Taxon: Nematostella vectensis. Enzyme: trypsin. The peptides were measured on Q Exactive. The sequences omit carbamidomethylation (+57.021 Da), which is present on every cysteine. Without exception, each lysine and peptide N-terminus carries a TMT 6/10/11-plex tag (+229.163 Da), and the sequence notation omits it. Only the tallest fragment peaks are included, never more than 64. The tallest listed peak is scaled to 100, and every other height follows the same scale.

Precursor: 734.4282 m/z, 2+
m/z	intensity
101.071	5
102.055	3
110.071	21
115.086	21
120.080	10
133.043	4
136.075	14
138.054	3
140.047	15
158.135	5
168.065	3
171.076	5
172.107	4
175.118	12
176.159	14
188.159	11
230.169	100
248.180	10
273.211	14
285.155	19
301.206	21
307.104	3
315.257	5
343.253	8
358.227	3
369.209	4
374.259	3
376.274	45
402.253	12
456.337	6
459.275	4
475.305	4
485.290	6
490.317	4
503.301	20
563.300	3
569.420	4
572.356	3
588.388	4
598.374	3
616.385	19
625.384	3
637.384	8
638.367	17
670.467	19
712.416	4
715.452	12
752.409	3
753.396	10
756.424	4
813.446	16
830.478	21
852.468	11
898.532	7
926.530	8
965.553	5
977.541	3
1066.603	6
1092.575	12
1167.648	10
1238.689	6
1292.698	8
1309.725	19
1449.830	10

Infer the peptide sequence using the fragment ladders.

The 2+ precursor at m/z 734.4282 corresponds to a neutral mass of 1466.842 Da.

The y series goes from the C-terminus, and its starting value is water plus a proton (19.018):
y1 376.274: +357.256 = K(+229.16)
y3 638.367: +262.093 = a gap that fits D + F, or M + M (order open)
y4 753.396: +115.029 = D
y5 852.468: +99.072 = V
y6 965.553: +113.085 = L/I
y7 1066.603: +101.050 = T
y8 1167.648: +101.045 = T
From the final y ion to the whole peptide (MH+): 300.20 = A with the terminal +229.16

From the N-terminus, the b series, with one proton (1.007) as its origin:
b1 301.206: +300.199 = A with the terminal +229.16
b2 402.253: +101.047 = T
b3 503.301: +101.048 = T
b4 616.385: +113.084 = L/I
b5 715.452: +99.067 = V
b6 830.478: +115.026 = D
b7 977.541: +147.063 = F
b8 1092.575: +115.034 = maybe D
From the last b ion to the whole peptide (MH+, less water): 357.26 = K(+229.16)

So far the sequence reads ATTLVDF<gap 115.034>K, with masses in place of the unread parts. Any L could be I.

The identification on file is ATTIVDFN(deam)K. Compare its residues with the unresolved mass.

- N(deam): calculated 115.027, observed 115.034
Calculated mass 1466.839 Da; observed 1466.842 Da.

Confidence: 0.95
What each peak is: y1 376.27, y3 638.37, y4 753.40, y5 852.47, y6 965.55, y7 1066.60, y8 1167.65, b1 301.21, b2 402.25, b3 503.30, b4 616.39, b5 715.45, b6 830.48, b7 977.54, b8 1092.58, b3-H2O 485.29, b4-H2O 598.37, a1 273.21, a2 374.26, a3 475.31, a4 588.39, imm(F) 120.08, cleaved tag 230.17